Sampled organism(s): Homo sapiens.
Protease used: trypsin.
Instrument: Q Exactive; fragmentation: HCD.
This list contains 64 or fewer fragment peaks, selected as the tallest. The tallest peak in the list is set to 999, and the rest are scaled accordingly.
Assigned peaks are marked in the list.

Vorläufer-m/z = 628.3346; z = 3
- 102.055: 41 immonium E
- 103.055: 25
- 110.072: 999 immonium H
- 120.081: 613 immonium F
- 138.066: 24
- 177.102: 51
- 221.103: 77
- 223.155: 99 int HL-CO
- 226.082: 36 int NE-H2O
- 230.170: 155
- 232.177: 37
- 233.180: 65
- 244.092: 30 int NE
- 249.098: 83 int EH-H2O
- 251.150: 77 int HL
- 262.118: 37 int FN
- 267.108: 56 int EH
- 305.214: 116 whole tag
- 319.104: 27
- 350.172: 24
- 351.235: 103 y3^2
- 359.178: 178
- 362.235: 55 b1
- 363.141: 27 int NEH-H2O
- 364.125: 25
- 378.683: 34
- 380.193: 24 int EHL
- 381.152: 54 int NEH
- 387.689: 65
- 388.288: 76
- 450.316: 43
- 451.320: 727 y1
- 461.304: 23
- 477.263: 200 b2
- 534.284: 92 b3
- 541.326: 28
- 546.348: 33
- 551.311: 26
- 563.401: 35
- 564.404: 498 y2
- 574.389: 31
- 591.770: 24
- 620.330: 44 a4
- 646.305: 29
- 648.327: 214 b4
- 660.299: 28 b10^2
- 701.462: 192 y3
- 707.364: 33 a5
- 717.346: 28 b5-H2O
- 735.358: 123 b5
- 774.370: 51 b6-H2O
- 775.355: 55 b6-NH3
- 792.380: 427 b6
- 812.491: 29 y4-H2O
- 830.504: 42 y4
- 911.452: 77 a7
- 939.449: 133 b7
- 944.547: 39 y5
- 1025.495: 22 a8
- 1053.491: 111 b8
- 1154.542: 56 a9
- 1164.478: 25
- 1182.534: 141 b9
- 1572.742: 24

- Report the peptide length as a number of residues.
  A total of 12 residues.

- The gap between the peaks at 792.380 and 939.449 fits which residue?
  The spacing comes out at 147.069. That corresponds to phenylalanine (F), residue mass 147.068.

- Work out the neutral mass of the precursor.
  Taking the proton mass 1.00728 off the m/z and then multiplying by 3 gives 1881.982 Da.

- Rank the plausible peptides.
  (tmtpro)-GDGNSGFNEHLK(tmtpro) 0.99

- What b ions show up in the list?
  b1, b2, b3, b4, b5, b6, b7, b8, b9 and b10.

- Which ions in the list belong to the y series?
  y1, y2, y3, y4 and y5.

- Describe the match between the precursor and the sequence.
  Expected m/z 628.3349; deviation -0.6 ppm.